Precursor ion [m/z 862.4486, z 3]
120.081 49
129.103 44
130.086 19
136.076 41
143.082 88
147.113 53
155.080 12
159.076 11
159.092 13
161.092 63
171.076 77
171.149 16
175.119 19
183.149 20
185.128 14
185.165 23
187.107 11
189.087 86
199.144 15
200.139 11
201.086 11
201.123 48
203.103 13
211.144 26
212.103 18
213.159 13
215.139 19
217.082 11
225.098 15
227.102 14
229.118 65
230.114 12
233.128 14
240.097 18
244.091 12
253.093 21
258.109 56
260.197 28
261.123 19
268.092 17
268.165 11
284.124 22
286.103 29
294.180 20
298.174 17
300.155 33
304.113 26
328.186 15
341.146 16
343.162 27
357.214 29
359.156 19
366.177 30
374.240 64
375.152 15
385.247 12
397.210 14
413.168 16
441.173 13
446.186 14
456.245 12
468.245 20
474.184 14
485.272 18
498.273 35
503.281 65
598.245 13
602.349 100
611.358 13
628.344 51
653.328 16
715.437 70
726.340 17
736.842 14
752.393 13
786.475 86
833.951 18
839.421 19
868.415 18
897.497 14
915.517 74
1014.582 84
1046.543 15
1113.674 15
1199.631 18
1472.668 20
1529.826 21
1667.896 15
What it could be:
1. STSTDAASVVHSTDLVVEAIVENLK [99%]
Modifications: none
Calculated mass: 2584.3232 Da
Backbone bonds with an ion: 13 of 24
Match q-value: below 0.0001
From protein: Hydroxyacyl-coenzyme A dehydrogenase, mitochondrial (Hadh, Q61425)
Observed mass: 2584.324 Da
Fragment matches: 129.10 is y1-H2O, 130.09 is y1-NH3, 143.08 is int AA, 147.11 is y1, 159.08 is int AS, 161.09 is a2, 171.08 is b2-H2O, 171.15 is int VV-CO, 185.13 is int AI, 185.17 is int LV-CO, 187.11 is int SV, 189.09 is b2, 199.14 is int VV, 201.09 is int EA, 201.12 is int DL-CO, 212.10 is int AAS-H2O, 213.16 is int LV, 217.08 is int TD, 225.10 is int HS, 229.12 is int DL, 230.11 is int AAS, 244.09 is int EN, 258.11 is b3-H2O, 260.20 is y2, 286.10 is int STD-H2O, 300.16 is int VEA, 304.11 is int STD, 328.19 is int DLV, 343.16 is int VEN, 357.21 is y3-NH3, 359.16 is b4-H2O, 374.24 is y3, 375.15 is int STDA, 441.17 is int HSTD, 456.25 is int IVEN, 474.18 is b5-H2O, 485.27 is y4-H2O, 503.28 is y4, 602.35 is y5, 715.44 is y6, 736.84 is b15²⁺, 786.48 is y7, 833.95 is y15²⁺, 897.50 is y8-H2O, 915.52 is y8, 1014.58 is y9, 1472.67 is b15, 1529.83 is y14

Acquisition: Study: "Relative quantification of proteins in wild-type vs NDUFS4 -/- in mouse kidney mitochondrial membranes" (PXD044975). Derived from Mus musculus. Recorded for this sample: material: kidney mitochondrial membranes; genotype: wild type; health: healthy; time: age 4-5 weeks. Digestion enzyme: trypsin. MS/MS on Q Exactive HF, fragmentation by HCD.